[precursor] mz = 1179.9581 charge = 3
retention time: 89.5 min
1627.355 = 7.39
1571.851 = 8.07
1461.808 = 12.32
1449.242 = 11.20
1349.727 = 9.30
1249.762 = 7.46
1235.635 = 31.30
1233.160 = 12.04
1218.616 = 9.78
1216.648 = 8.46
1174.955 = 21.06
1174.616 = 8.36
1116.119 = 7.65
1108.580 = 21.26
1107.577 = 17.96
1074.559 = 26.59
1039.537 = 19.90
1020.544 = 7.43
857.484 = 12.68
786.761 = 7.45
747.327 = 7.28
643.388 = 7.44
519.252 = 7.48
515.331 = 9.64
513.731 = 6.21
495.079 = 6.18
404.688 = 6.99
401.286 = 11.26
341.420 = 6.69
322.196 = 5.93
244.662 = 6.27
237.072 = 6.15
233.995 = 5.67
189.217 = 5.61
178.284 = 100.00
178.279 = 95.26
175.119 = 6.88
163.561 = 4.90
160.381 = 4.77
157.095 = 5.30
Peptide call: KISVQGTGM[Oxidation]GVPSISIYVNELIQSYDVQNLIR
ID confidence: 0.90
Runners-up: none in contention
PTMs: oxidation on M9
Monoisotopic mass: 3536.8549 Da
Intensity explained: 32%
Backbone bonds with an ion: 11 of 31
Protein's organism: Bacillus subtilis
Peak labels: 175.119: y1, 322.196: y5++, 401.286: y3, 515.331: y4, 643.388: y5, 857.484: y7, 1020.544: y8, 1074.559: b11, 1107.577: y9, 1108.580: y9 isotope, 1218.616: y10-NH3, 1235.635: y10, 1461.808: y12, 1571.851: b16

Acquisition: Taxon: Bacillus subtilis subsp. subtilis str. 168. Sample details: strain: 168; material: cells, soluble proteome; treatment: in-cell crosslinking with DSSO; extract: crosslinked peptides enriched by cation exchange and size exclusion chromatography. Proteins were subjected to digestion with trypsin. Analysis was carried out on Orbitrap Fusion Lumos.